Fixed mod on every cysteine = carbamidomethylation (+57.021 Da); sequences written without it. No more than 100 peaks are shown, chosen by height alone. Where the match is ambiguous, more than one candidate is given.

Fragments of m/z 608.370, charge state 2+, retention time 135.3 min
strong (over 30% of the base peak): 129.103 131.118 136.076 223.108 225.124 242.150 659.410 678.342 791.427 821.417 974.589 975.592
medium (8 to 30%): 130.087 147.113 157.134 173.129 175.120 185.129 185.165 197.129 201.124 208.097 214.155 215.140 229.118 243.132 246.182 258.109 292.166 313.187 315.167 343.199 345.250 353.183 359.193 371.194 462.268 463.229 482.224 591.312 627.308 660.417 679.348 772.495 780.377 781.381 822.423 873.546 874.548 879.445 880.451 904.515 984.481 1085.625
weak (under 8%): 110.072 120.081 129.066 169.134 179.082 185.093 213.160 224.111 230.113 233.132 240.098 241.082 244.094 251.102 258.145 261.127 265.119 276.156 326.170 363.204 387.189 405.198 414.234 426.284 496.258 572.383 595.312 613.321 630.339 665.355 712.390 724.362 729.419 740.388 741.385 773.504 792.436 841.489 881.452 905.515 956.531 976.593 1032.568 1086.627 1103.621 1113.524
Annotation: y1-H2O = 129.103, y1-NH3 = 130.087, y1 = 147.113, a2 = 214.155, b2-NH3 = 225.124, b2 = 242.150, y2 = 246.182, int. LSN = 315.167, b3-NH3 = 326.170, b3 = 343.199, y3 = 345.250, int. SNLV = 414.234, y5 = 572.383, y6 = 659.410, y6 isotope = 660.417, b7-H2O = 740.388, b7-NH3 = 741.385, y7 = 772.495, y7 isotope = 773.504, y8 = 873.546, y8 isotope = 874.548, y9 = 974.589, y9 isotope = 975.592, y9 2nd isotope = 976.593, y10-NH3 = 1085.625, y10-NH3 isotope = 1086.627
Match: IQTTLSNLVVK (confident, 99%)
Mods: none; Chemical formula: C54H98N14O17; Calculated mass: 1214.7234 Da; Share of listed intensity explained: 40%; Cleavages seen: 8 of 10; Species: Homo sapiens; Neutral mass: 1214.725 Da; Residues the ladder does not order: I1-Q2, N7-L8

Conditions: Sample origin: Homo sapiens. For digestion, trypsin was used. Fragmentation mode: HCD.